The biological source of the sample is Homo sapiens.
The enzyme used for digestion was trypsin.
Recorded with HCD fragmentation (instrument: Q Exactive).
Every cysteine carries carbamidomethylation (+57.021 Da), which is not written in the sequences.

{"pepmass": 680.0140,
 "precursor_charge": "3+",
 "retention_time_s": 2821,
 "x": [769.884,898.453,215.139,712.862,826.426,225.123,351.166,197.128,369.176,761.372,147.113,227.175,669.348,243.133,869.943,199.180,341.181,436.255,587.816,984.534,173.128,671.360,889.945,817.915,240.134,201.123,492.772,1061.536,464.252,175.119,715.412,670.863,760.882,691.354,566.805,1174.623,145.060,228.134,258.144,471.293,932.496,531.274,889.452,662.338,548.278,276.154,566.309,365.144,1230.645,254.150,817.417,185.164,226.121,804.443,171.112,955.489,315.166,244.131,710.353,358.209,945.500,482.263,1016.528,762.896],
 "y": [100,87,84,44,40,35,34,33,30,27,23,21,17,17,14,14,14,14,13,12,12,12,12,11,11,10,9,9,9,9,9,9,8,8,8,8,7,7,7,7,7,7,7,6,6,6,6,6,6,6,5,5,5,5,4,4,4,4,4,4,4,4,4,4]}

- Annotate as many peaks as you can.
  147.113 (y1), 276.154 (y2), 691.354 (y5), 804.443 (y6), 932.496 (y7), 1061.536 (y8), 531.274 (y8 2+), 1174.623 (y9), 587.816 (y9 2+), 669.348 (y10 2+), 712.862 (y11 2+), 769.884 (y12 2+), 826.426 (y13 2+), 869.943 (y14 2+), 898.453 (y15 2+), 243.133 (b2), 258.144 (y2-H2O), 760.882 (y12-H2O 2+), 761.372 (y12-NH3 2+), 817.417 (y13-H2O 2+), 817.915 (y13-NH3 2+), 889.452 (y15-H2O 2+), 889.945 (y15-NH3 2+), 225.123 (b2-H2O), 369.176 (b4-H2O), 482.263 (b5-H2O), 215.139 (a2), 145.060 (GS internal), 171.112 (LG internal), 173.128 (SL-CO internal), 201.123 (SL internal), 228.134 (LN internal), 315.166 (SLN internal), 365.144 (NSY internal)

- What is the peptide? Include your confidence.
  ELGSLNSYLEQLRQMEK
Confidence: very high, 99%

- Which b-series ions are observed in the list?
  b2.

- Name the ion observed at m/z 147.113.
  Peak m/z 147.113 -> y1: the last residue (K), charge 1+.